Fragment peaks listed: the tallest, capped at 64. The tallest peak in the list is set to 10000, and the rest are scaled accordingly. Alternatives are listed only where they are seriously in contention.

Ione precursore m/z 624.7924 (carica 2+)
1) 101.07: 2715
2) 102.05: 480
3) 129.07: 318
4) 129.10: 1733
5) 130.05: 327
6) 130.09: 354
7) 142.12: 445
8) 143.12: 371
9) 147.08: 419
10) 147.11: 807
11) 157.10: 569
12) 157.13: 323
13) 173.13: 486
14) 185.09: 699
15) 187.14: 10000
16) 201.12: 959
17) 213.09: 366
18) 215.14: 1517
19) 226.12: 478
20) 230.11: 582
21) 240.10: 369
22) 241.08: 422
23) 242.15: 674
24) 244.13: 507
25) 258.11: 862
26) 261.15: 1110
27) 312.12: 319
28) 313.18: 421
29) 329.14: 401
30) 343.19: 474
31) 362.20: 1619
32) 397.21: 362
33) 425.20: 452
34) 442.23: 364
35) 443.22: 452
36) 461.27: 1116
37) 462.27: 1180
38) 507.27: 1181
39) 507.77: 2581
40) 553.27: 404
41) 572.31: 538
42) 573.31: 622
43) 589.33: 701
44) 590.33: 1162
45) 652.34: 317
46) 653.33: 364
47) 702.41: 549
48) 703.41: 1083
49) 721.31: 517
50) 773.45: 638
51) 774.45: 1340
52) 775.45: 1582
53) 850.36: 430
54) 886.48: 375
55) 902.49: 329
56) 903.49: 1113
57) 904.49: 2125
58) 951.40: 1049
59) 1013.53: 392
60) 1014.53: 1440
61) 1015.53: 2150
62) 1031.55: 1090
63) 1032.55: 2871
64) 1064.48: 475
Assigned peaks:
ion	m/z
y1	147.11
y2	261.15
y6	721.31
y7	850.36
y8	951.40
y9	1064.48
b2	185.09
y1-H2O	129.10
y1-NH3	130.09
y2-NH3	244.13
y4-H2O	443.22
a2	157.10
imm(E)	102.05
Candidate: SPLTEMEEANK, very likely, 90%
Calculated monoisotopic mass: 1247.5704 Da
Precursor mass error: -0.1 ppm
Cleavages seen: 6 of 10
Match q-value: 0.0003
Protein's organism: Blautia producta
Order not fixed by the main ion series: S1-P2, M6-A9

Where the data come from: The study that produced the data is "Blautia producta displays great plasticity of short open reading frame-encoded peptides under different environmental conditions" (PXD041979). The sample under study is from Blautia producta ATCC 27340 = DSM 2950. Sample conditions: strain: DSM 2950; genome: CP039126; material: cells; time: exponential phase; medium: YCFA; extract: low-molecular-weight fraction, basic depletion (ACN/TEAB). Proteolysis was carried out with trypsin. Fragmentation was carried out by HCD.